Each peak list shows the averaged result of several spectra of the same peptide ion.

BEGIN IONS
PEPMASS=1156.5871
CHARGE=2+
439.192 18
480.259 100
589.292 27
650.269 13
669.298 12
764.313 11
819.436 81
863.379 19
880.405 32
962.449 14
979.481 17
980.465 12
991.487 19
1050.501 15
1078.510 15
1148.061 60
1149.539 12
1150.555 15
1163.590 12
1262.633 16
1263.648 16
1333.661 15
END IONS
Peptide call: QYFLDNVVALASGDPEIPHAR
Assignment confidence: 90%
Calculated mass: 2311.1597 Da
Ion assignments:
b3+: 439.192
y4+: 480.259
b5-NH3+: 650.269
b6-NH3+: 764.313
y7+: 819.436
b7-NH3+: 863.379
b7+: 880.405
b8-NH3+: 962.449
b8+: 979.481
y9+: 991.487
b9+: 1050.501
y10+: 1078.510
parent-NH3++: 1148.061
y11+: 1149.539
y11+ isotope: 1150.555
b10+: 1163.590
y12+: 1262.633
y12+ isotope: 1263.648
y13+: 1333.661

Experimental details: The sample was prepared from Zea mays. MS/MS fragmentation: CID.